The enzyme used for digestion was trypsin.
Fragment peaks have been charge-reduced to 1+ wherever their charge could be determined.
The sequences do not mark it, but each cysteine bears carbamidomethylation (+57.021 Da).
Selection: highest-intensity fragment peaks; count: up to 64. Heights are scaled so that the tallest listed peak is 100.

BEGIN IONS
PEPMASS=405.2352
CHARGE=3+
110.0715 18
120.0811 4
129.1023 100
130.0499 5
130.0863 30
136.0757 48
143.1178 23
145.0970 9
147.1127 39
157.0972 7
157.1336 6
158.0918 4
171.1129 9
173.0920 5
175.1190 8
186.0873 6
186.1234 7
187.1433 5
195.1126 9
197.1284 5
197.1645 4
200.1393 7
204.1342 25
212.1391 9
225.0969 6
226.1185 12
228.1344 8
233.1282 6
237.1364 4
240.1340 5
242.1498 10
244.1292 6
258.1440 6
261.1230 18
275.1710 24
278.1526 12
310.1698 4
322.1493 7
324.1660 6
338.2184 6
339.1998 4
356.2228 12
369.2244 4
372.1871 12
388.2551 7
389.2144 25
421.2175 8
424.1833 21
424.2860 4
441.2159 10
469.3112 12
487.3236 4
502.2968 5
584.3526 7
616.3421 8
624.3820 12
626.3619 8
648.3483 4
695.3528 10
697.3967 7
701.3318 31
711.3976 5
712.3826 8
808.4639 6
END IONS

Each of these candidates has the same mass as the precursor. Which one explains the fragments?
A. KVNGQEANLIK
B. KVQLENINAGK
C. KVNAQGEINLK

B, namely KVQLENINAGK.

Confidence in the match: high
Fragment annotation: 129.1023 = y1-18, 130.0863 = y1-17, 147.1127 = y1, 186.1234 = y2-18, 195.1126 = y4^2+, 204.1342 = y2, 258.1440 = y3-17, 275.1710 = y3, 338.2184 = b3-18, 339.1998 = b3-17, 372.1871 = y4-17, 389.2144 = y4, 469.3112 = b4, 502.2968 = y5, 616.3421 = y6, 808.4639 = b7-17